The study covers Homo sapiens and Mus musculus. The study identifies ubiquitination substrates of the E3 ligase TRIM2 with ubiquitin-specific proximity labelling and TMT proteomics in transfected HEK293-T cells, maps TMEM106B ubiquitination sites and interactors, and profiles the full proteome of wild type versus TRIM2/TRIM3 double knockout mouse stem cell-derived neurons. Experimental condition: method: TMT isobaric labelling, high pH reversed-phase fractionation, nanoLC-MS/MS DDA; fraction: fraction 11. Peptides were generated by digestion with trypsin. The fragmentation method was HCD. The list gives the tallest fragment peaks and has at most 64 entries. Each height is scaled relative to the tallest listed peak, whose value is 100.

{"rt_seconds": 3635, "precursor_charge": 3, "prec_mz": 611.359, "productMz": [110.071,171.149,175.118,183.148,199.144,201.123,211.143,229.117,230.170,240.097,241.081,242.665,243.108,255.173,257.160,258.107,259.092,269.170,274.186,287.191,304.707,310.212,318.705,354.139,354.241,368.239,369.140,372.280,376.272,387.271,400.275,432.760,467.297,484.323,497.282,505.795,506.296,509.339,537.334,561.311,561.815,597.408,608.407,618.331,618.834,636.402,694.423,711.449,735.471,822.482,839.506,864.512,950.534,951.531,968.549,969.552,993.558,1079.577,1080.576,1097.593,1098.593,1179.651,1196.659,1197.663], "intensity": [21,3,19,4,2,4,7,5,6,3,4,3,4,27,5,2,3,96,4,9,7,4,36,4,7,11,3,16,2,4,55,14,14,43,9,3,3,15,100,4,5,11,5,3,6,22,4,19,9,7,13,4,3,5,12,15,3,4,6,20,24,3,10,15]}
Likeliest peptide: (+229.16)-GIHVVEEQNLPLVR 99%
Molecular formula: C79[13C]4H139N22[15N]O23
Bonds covered: 13 of 13
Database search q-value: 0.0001
Observed mass: 1831.055 Da
Interpreted peaks:
110.071 imm(H)
171.149 int. VV-CO
175.118 y1
183.148 int. LP-CO
199.144 int. VV
201.123 int. VE-CO
211.143 int. LP
229.117 int. VE
230.170 whole tag
240.097 int. EQ-H2O
241.081 int. EE-H2O
242.665 y4^2
243.108 int. QN
257.160 y2-NH3
258.107 int. EQ
259.092 int. EE
269.170 b3^2
274.186 y2
287.191 b1
310.212 int. PLV
318.705 b4^2
368.239 b5^2
372.280 a2
387.271 y3
400.275 b2
432.760 b6^2
467.297 y4-NH3
484.323 y4
497.282 b7^2
509.339 a3
537.334 b3
561.311 b8^2
561.815 b8^2 M+1
597.408 y5
608.407 a4
618.331 b9^2
636.402 b4
694.423 y6-NH3
711.449 y6
735.471 b5
822.482 y7-NH3
839.506 y7
864.512 b6
950.534 y8-H2O
951.531 y8-NH3
968.549 y8
969.552 y8 M+1
993.558 b7
1079.577 y9-H2O
1080.576 y9-NH3
1097.593 y9
1098.593 y9 M+1
1196.659 y10
1197.663 y10 M+1